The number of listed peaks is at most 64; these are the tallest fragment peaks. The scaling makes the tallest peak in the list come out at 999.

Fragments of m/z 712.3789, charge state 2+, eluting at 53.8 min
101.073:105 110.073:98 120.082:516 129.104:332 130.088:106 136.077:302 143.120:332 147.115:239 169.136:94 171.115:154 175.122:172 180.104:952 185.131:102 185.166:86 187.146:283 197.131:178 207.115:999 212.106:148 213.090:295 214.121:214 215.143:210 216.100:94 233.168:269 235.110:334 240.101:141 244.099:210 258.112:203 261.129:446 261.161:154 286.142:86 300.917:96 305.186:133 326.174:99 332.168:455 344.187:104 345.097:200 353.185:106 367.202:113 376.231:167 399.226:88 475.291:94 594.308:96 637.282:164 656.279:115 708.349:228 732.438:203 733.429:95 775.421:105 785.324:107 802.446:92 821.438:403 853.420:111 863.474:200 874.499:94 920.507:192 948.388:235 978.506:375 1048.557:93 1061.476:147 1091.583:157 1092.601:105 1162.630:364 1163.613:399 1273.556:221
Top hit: LFDQVLNTGFNR (99%)
PTMs: none
Theoretical neutral mass: 1422.7256 Da
Precursor error: +12.4 ppm
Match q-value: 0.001
Protein: Glycerophosphodiester phosphodiesterase (KII88_04000, A0AB35FZ69)
Residues: 221-232
Taxon: Leuconostoc gelidum
Assigned peaks: 120.082 imm. F | 821.438 y7 | 233.168 a2 | 708.349 y6 | 920.507 y8 | 175.122 y1 | 261.161 b2 | 101.073 imm. Q | 594.308 y5
Probable co-eluting peptide: LM(ox)ALDMGSLVAGTK/2 at m/z 711.87, with 147.115 y1 | 261.129 b2 | 305.186 y3 | 332.168 b3 | 475.291 y5 | 732.438 y8 | 863.474 y9 | 978.506 y10 | 1162.630 y12

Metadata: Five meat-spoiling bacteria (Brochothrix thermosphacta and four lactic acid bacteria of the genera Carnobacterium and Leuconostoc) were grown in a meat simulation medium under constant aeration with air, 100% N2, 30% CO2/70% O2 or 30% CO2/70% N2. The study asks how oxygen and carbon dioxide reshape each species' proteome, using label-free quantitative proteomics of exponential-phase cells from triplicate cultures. The sample: material: bacterial cells; medium: meat simulation medium; time: exponential growth phase. The proteins had been digested by trypsin. The fragmentation method was HCD, and the measurements were made on Q Exactive HF-X.